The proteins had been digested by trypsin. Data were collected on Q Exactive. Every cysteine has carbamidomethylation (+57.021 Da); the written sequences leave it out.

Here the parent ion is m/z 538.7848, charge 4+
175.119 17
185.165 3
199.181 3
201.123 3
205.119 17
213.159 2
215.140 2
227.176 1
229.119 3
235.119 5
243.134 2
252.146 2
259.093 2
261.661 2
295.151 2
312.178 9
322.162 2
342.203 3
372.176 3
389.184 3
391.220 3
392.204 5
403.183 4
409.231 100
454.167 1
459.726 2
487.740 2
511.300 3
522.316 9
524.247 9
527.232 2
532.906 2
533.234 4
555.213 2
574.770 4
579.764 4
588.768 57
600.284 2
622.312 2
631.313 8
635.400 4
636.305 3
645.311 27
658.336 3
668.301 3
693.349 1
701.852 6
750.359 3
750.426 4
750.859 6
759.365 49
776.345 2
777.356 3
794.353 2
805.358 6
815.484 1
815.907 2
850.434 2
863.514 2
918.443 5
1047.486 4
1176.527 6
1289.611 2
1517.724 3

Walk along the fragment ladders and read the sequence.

The precursor ion (m/z 538.7848, charge 4+) has a neutral mass of 2151.110 Da.

Beginning at water plus a proton (19.018), read the y ions from the C-terminus:
y1 175.119: +156.101 = R
y2 312.178: +137.059 = H
y3 409.231: +97.053 = P
y4 522.316: +113.085 = L/I
y5 635.400: +113.084 = L/I
y6 750.426: +115.026 = D
y7 863.514: +113.088 = L/I
End of the y ladder to MH+: 1288.60 = unidentified residues

Reading from the N-terminal end, the b series starts at a proton (1.007):
b? 454.167: +453.160 = unidentified residues
b? 555.213: +101.046 = T
b? 668.301: +113.088 = L/I
b? 805.358: +137.057 = H
b? 918.443: +113.085 = L/I
b? 1047.486: +129.043 = E
b? 1176.527: +129.041 = E
b? 1289.611: +113.084 = L/I
b? 1517.724: +228.113 = maybe D + L/I, or E + V, or M + P; order not shown

Result: <453.160>TLHLEELLDLLPHR, incomplete where a mass is shown. I and L are not distinguished.

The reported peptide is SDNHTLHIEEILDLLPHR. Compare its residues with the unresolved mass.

453.160 Da is SDNH, whose residues add up to 453.161.
The whole peptide comes to 2151.107 Da, against 2151.110 measured.

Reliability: very strong
Labelled peaks:
- y3, 409.231
- b10^2, 588.768
- b13^2, 759.365
- b11^2, 645.311
- y3^2, 205.119
- y1, 175.119
- y4, 522.316
- y2, 312.178
- b9^2, 524.247
- b7, 805.358
- b12^2, 701.852
- b10, 1176.527
- b13-NH3^2, 750.859
- b8, 918.443
- y3-NH3, 392.204
- int(PH), 235.119
- y5, 635.400
- b7^2, 403.183
- b10-H2O^2, 579.764
- y6, 750.426
- b9, 1047.486
- a7, 777.356
- b13, 1517.724
- int(IEE), 372.176
- b6, 668.301
- int(LD), 229.119
- int(IL-CO), 199.181
- int(ILD), 342.203
- y3-H2O, 391.220
- b11-H2O^2, 636.305
- b13-H2O^2, 750.359
- int(LD-CO), 201.123
- b8^2, 459.726
- y2-NH3, 295.151
- b11, 1289.611
- y7, 863.514
- int(EE), 259.093
- b5, 555.213
- y4^2, 261.661
- int(TL), 215.140
- b14^2, 815.907
- int(IE), 243.134
- int(IL), 227.176
- b4, 454.167